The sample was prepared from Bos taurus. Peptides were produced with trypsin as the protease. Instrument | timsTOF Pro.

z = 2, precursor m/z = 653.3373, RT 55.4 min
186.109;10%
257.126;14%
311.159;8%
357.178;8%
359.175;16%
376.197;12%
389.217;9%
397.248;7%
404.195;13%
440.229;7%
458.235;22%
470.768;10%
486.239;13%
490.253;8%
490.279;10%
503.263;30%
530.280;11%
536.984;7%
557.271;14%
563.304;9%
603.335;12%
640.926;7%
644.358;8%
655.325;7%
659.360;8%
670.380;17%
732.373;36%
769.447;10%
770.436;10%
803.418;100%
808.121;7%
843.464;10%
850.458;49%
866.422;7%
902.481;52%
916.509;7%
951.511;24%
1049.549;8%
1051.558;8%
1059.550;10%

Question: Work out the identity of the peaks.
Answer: {"y(4)+": 490.253, "y(5)+ +L": 603.335, "y(6)+ +E": 732.373, "y(7)+ +A": 803.418, "y(8)+ +V": 902.481, "y(9)+ +F": 1049.549, "b(3)+ +ANA": 257.126, "b(4)+ +F": 404.195, "b(5)+ +V": 503.263, "b(10)+": 1059.550, "b(10)++": 530.280, "b(5)-NH3+": 486.239, "b(6)-NH3+": 557.271, "a(4)+": 376.197, "AFVA internal": 389.217}

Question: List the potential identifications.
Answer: ANAFVAELKDLD (prob. 99%)

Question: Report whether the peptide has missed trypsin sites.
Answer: 1, namely after K9.

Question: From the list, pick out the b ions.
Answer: b3, b4, b5 and b10.

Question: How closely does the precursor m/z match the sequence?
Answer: Taking 653.3379 as the calculated m/z, the error equals -0.9 ppm.

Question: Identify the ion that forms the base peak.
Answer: The ion y(7)+ accounts for m/z 803.418: the last 7 residues (AELKDLD), charge 1+.